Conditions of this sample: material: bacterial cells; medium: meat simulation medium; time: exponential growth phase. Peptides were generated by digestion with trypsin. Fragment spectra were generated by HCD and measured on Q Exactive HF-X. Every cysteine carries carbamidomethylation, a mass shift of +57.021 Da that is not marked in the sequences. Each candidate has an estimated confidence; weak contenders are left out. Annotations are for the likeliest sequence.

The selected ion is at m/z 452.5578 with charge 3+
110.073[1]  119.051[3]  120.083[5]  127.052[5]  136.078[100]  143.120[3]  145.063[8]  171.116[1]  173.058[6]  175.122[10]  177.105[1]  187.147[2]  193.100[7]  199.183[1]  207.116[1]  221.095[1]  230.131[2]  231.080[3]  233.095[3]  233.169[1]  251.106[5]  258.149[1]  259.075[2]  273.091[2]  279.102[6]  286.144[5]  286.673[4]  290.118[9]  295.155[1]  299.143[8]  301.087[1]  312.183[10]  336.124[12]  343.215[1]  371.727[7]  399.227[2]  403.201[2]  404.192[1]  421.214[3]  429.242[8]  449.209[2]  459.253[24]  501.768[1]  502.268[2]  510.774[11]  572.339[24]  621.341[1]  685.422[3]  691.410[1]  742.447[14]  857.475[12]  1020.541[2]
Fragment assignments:
110.073 imm(H)
120.083 imm(F)
136.078 imm(Y)
143.120 int. GL-CO
145.063 a2
171.116 int. GL
173.058 b2
175.122 y1
193.100 int. GY-CO
221.095 int. GY
230.131 y3++
251.106 int. YD-CO
279.102 int. YD
286.144 int. DGL
286.673 y4++
295.155 y2-NH3
312.183 y2
336.124 b3
343.215 y5++
371.727 y6++
399.227 int. DGLL
429.242 y7++
449.209 int. YDGL
459.253 y3
501.768 y8-H2O++
510.774 y8++
572.339 y4
685.422 y5
742.447 y6
857.475 y7
1020.541 y8
Peptide: DGYYDGLLFHR (very strong, 99%)
Elemental formula: C63H86N16O18
Mass error: +15.4 ppm
Share of listed intensity explained: 85%
Neutral mass: 1354.652 Da